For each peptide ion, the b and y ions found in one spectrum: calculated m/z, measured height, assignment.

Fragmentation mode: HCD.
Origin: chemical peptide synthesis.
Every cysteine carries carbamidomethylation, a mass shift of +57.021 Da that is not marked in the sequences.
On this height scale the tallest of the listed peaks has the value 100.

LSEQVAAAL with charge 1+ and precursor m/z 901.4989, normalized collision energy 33
201.123 29 b2
330.166 29 b3
458.225 100 b4
557.293 56 b5
628.330 32 b6
699.367 32 b7
770.404 17 b8

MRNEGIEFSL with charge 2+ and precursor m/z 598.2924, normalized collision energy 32
132.102 16 y1
219.134 40 y2
288.149 2 b2
294.632 1 b5^2
351.174 2 b6^2
366.202 3 y3
402.192 3 b3
415.695 3 b7^2
531.234 6 b4
532.745 2 b9^2
588.256 15 b5
701.340 31 b6
830.383 100 b7
977.451 30 b8
1064.483 9 b9

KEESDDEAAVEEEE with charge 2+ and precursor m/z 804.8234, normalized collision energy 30
148.060 98 y1
258.145 8 b2
277.103 52 y2
387.187 8 b3
406.146 18 y3
452.680 12 b8^2
488.199 12 b9^2
535.188 20 y4
589.246 8 b5
602.254 8 b11^2
704.273 18 b6
833.316 15 b7
904.353 35 b8
905.373 15 y8
975.390 100 b9
1074.459 83 b10
1203.501 50 b11
1332.544 30 b12

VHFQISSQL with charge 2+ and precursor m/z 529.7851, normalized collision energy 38
132.102 34 y1
237.135 99 b2
256.634 2 b4^2
260.160 5 y2
347.193 2 y3
356.692 9 b6^2
384.203 76 b3
512.262 100 b4
625.346 37 b5
712.378 9 b6
799.410 3 b7
927.468 2 b8

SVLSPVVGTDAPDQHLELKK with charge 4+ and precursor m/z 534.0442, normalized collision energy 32
147.113 26 y1
187.108 64 b2
275.208 17 y2
300.192 19 b3
369.877 4 y9^3
384.242 2 y6^2
387.224 34 b4
388.292 15 y3
448.272 11 y7^2
484.277 23 b5
505.785 2 y8^2
517.334 11 y4
554.311 100 y9^2
582.984 23 y16^3
583.345 51 b6
589.830 89 y10^2
630.419 15 y5
647.344 32 y11^2
697.867 21 y12^2
726.378 91 y13^2
775.912 36 y14^2
825.446 4 y15^2
895.536 13 y7
1010.563 4 y8
1107.616 42 y9
1178.653 4 y10

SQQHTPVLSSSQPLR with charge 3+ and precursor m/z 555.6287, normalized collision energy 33
175.119 14 y1
193.132 3 y3^2
216.098 15 b2
288.203 2 y2
291.635 2 b5^2
300.677 1 y5^2
340.162 6 b6^2
344.156 1 b3
385.256 61 y3
387.709 2 y7^2
389.696 11 b7^2
446.238 5 b8^2
481.215 6 b4
489.754 3 b9^2
513.314 16 y4
582.263 36 b5
600.346 38 y5
679.316 2 b6
687.378 51 y6
774.410 100 y7
778.384 52 b7
887.495 29 y8
891.468 13 b8
978.500 3 b9
986.563 1 y9
1083.616 2 y10

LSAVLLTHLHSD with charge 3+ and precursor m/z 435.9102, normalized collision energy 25
134.045 11 y1
201.123 30 b2
221.077 11 y2
355.167 5 y6^2
358.136 11 y3
371.229 12 b4
411.709 10 y7^2
468.251 38 y8^2
471.220 6 y4
517.785 28 y9^2
553.304 62 y10^2
596.820 100 y11^2
608.279 14 y5
709.326 29 y6
822.410 27 y7
835.504 3 b8
935.495 31 y8
1034.563 4 y9

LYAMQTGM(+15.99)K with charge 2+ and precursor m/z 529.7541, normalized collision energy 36
147.113 16 y1
277.155 80 b2
294.148 18 y2
348.192 27 b3
351.170 33 y3
452.217 51 y4
580.276 22 y5
711.316 44 y6
782.354 100 y7
945.417 24 y8

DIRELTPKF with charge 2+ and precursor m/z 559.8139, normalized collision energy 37
166.086 8 y1
229.118 3 b2
294.181 15 y2
314.177 1 b5^2
364.701 6 b6^2
385.219 9 b3
391.234 18 y3
413.227 1 b7^2
477.274 2 b8^2
492.282 2 y4
502.300 5 y8^2
514.262 16 b4
627.346 30 b5
728.394 100 b6
953.541 5 b8

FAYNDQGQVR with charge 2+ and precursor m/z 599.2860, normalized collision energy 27
175.119 28 y1
219.113 100 b2
274.187 25 y2
351.680 1 y6^2
382.176 18 b3
402.246 11 y3
408.702 8 y7^2
459.267 76 y4
490.233 79 y8^2
496.219 6 b4
525.752 10 y9^2
587.326 57 y5
611.246 10 b5
702.353 65 y6
739.305 2 b6
816.396 97 y7
979.459 86 y8
1050.496 19 y9

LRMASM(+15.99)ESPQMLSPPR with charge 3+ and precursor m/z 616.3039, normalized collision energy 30
175.119 18 y1
185.116 4 y3^2
201.120 10 b3^2
272.172 5 y2
369.224 56 y3
418.194 10 b7^2
456.257 100 y4
461.710 13 b8^2
463.250 56 y8^2
472.270 5 b4
510.236 11 b9^2
569.341 77 y5
571.287 3 y10^2
574.265 22 b10^2
639.786 6 b11^2
700.381 79 y6
706.337 20 b6
828.440 29 y7
835.380 30 b7
922.412 79 b8
925.492 62 y8
1012.524 4 y9
1019.465 5 b9
1147.523 16 b10

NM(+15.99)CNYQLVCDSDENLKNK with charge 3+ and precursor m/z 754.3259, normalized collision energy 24
147.113 6 y1
261.156 14 y2
262.086 49 b2
373.214 6 y6^2
389.251 9 y3
422.116 9 b3
474.243 8 y8^2
502.335 3 y4
531.757 8 y9^2
536.159 8 b4
611.772 50 y10^2
616.378 5 y5
661.306 35 y11^2
699.223 8 b5
717.848 29 y12^2
781.878 27 y13^2
827.281 22 b6
860.447 3 y7
863.409 28 y14^2
920.431 52 y15^2
940.365 20 b7
947.479 12 y8
1000.446 100 y16^2
1039.434 8 b8
1062.506 18 y9
1222.537 39 y10
1321.605 10 y11

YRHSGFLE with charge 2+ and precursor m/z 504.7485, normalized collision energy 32
148.060 100 y1
261.145 55 y2
272.635 20 b4^2
301.146 92 b5^2
320.172 36 b2
374.680 44 b6^2
431.222 4 b7^2
457.231 24 b3